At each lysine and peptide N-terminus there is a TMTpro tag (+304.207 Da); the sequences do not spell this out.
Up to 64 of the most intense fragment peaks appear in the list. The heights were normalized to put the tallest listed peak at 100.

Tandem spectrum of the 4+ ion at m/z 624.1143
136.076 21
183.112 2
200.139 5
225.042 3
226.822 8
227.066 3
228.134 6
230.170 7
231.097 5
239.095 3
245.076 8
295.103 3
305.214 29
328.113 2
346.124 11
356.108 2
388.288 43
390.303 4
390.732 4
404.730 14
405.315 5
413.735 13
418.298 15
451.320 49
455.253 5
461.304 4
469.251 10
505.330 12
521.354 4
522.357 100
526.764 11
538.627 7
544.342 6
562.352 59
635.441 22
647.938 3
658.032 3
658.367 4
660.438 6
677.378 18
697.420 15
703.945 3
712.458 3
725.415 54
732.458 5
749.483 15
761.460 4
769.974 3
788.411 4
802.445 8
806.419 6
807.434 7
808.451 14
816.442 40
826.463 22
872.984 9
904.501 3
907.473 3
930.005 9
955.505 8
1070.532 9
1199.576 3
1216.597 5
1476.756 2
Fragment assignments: y1+ +K at 451.320, y2+ +A at 522.357, y3+ +I at 635.441, y4+ +N at 749.483, y6++ +KL at 647.938, y7++ +E at 712.458, y8++ +D at 769.974, b1+ +L at 418.298, b2+ +S at 505.330, b3+ +G at 562.352, b4+ +Y at 725.415, b5+ +T at 826.463, b6+ +E at 955.505, b7+ +D at 1070.532, b8+ +E at 1199.576, b9++ +K at 816.442, b10++ +L at 872.984, b11++ +N at 930.005, y4-NH3+ at 732.458, y7-NH3++ at 703.945, y8-NH3++ at 761.460, b3-H2O+ at 544.342, b5-H2O+ at 808.451, b9-H2O++ at 807.434, a1+ at 390.303, a4+ at 697.420, internal-LN-CO at 200.139, internal-ED-H2O at 227.066, internal-LN at 228.134, internal-TE at 231.097, internal-ED at 245.076, internal-TED-H2O at 328.113, internal-TED at 346.124, internal-KLN at 660.438, internal-DEK at 677.378, internal-EDEK at 806.419, Y immonium at 136.076, cleaved tag at 305.214
Peptide: LSGYTEDEKLNIAK
Probability: 99%
Modifications: only the fixed ones
Calculated monoisotopic mass: 2492.4308 Da
Error: -1.1 ppm
Precursor neutral mass: 2492.428 Da

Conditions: Digested with trypsin. Instrument used: Orbitrap Fusion Lumos.